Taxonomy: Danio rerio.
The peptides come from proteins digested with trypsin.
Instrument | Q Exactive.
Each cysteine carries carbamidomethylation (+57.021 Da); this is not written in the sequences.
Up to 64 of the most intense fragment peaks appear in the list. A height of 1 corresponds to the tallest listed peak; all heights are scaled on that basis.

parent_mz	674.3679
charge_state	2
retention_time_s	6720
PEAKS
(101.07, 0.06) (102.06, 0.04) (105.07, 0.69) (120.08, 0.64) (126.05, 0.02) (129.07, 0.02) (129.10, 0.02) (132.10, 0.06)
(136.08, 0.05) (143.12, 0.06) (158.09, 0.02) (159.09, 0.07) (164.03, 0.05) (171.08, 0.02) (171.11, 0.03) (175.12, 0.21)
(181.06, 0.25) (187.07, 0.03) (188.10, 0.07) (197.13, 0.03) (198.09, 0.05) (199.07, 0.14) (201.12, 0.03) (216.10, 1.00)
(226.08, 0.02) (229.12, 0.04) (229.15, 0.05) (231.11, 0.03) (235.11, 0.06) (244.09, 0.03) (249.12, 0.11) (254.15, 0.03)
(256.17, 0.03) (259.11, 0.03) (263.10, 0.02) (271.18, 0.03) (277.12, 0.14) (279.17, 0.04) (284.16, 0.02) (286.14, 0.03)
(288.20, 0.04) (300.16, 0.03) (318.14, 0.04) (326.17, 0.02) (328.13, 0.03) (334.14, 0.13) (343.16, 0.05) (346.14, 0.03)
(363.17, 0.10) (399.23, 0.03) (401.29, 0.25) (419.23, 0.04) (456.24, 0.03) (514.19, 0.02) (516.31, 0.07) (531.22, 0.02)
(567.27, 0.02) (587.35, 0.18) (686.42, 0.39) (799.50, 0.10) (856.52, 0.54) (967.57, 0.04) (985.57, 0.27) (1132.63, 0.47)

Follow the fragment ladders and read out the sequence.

The neutral mass calculated from the precursor m/z 674.3679 and charge 2+ is 1346.721 Da.

y ladder from the C-terminus, baseline water + proton = 19.018:
y1 175.12: +156.10 = R
y2 288.20: +113.08 = L/I
y3 401.29: +113.09 = L/I
y4 516.31: +115.02 = D
y5 587.35: +71.04 = A
y6 686.42: +99.07 = V
y7 799.50: +113.08 = L/I
y8 856.52: +57.02 = G
y9 985.57: +129.05 = E
y10 1132.63: +147.06 = F
Final y -> MH+: 215.10 = a gap that fits N + T, or Q + S (order open)

Stepping through the b ions from the N-terminus, beginning from a proton (1.007):
b2 216.10: +215.09 = a gap that fits N + T, or Q + S (order open)
b3 363.17: +147.07 = F

Putting the steps together: [215.09 Da]FEGLVADLLR. This is not a full sequence. Leu and Ile weigh the same, so both are written L.

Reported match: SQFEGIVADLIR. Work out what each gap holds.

The gap of 215.09 is SQ, calculated 215.091.
The peptide's calculated mass is 1346.719 Da.

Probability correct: 99%
Assignments: 175.12 (y1); 288.20 (y2); 401.29 (y3); 516.31 (y4); 587.35 (y5); 686.42 (y6); 799.50 (y7); 856.52 (y8); 985.57 (y9); 1132.63 (y10); 216.10 (b2); 363.17 (b3); 158.09 (y1-NH3); 271.18 (y2-NH3); 198.09 (b2-H2O); 199.07 (b2-NH3); 346.14 (b3-NH3); 531.22 (b5-H2O); 188.10 (a2); 143.12 (int(GI-CO)); 171.11 (int(GI)); 187.07 (int(EG)); 201.12 (int(DL-CO)); 229.12 (int(DL)); 249.12 (int(FE-CO)); 259.11 (int(FE-H2O)); 277.12 (int(FE)); 286.14 (int(VAD)); 334.14 (int(FEG)); 399.23 (int(EGIV)); 101.07 (Imm-Q); 102.06 (Imm-E); 120.08 (Imm-F)